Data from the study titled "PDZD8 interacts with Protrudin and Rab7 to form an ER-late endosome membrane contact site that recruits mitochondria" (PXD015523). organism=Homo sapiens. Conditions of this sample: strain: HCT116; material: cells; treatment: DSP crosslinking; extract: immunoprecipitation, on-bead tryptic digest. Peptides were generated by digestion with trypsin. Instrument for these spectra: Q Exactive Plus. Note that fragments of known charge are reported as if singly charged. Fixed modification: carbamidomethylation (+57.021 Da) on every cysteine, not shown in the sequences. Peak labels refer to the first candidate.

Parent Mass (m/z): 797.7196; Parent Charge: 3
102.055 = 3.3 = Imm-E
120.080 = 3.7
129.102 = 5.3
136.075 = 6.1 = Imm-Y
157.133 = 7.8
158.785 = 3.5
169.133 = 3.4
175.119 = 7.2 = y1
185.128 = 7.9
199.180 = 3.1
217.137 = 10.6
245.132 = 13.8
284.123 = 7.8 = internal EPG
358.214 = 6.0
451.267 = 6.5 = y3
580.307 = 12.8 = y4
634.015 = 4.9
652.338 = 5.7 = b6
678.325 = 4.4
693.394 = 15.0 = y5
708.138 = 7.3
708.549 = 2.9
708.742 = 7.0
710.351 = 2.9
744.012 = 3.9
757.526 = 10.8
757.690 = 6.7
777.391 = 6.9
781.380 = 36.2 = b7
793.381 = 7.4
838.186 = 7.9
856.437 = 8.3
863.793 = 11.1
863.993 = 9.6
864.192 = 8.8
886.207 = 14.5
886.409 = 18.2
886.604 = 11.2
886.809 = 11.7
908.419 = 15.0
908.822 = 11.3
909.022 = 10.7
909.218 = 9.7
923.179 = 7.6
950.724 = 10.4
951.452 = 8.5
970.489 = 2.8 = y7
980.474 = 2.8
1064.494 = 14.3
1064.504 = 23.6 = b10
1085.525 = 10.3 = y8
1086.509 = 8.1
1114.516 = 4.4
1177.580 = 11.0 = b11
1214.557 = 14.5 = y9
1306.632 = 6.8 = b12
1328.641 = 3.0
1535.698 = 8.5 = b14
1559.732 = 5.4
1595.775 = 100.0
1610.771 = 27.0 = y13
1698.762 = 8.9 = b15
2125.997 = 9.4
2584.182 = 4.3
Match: RPTPAEEPGELEDNYLEYLR
Estimated probability: 99%
PTMs: none; Molecular formula: C105H159N27O37; Calculated mass: 2390.1390 Da; Mass error: -0.9 ppm; Matched intensity: 32%; Bonds covered: 11 of 19; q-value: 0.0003; From protein: FHF complex subunit HOOK-interacting protein 1B (FHIP1B, Q8N612); Residues: 537-556; Taxon: Homo sapiens; Precursor neutral mass: 2390.137 Da